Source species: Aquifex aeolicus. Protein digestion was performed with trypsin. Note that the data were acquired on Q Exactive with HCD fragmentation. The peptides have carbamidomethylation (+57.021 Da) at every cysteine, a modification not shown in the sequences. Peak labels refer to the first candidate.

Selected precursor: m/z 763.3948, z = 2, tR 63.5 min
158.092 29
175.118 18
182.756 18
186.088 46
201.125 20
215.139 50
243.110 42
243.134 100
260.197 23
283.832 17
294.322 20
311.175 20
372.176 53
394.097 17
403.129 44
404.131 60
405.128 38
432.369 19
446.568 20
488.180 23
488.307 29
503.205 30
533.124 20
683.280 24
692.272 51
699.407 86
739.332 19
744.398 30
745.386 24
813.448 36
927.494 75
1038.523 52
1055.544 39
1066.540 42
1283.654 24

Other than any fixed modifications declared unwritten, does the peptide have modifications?
No modifications to list.

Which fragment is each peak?
215.139 a(2)
243.110 internal QN
243.134 b(2)
372.176 b(3)
488.307 y(4)
699.407 y(6)
813.448 y(7)
927.494 y(8)
1038.523 y(9)-NH3
1055.544 y(9)
1283.654 y(11)

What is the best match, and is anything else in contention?
#1 IEEVQNNPNIEVK (confidence 0.99)

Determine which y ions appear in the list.
y4, y6, y7, y8, y9 and y11.

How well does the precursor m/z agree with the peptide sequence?
Theoretical m/z = 763.3965, thus error = -2.2 ppm.